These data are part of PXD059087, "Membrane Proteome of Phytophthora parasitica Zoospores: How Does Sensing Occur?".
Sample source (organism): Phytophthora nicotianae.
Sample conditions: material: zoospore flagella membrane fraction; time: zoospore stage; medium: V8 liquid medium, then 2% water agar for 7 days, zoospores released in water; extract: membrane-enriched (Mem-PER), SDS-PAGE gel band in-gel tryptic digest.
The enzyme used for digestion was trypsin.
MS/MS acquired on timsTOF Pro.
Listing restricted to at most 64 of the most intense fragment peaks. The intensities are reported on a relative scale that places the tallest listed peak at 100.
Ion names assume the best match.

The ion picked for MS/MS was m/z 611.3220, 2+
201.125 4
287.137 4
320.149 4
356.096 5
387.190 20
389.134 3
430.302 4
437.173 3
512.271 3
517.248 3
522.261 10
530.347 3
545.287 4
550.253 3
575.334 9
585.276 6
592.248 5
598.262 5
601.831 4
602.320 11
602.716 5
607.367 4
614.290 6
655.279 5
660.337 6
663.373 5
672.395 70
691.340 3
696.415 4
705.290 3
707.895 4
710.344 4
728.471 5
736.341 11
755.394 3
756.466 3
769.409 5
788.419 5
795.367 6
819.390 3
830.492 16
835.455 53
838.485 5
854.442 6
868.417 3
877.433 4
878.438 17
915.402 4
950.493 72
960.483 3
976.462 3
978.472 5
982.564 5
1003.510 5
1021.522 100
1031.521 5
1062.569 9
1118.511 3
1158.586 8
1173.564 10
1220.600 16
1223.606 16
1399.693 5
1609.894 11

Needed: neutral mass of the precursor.
Neutral mass: 1220.629 Da; formula: (m/z − 1.00728) × 2.

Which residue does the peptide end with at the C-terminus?
K, lysine.

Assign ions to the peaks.
y5 (575.334), y6 (672.395), y7 (835.455), y8 (950.493), y9 (1021.522), b2 (201.125), b4 (387.190), b5 (550.253), b9 (976.462), y9-H2O (1003.510), a5 (522.261), p-H2O^2+ (602.320)

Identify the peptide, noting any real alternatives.
SLADYPTVEVK (99%)

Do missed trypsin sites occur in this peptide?
No missed sites.

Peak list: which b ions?
b2, b4, b5 and b9.

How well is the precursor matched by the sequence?
Since the calculated m/z is 611.3217, the error works out to +0.5 ppm.

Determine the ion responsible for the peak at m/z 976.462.
mz=976.462; ion=b9; description=the first 9 residues (SLADYPTVE), charge 1+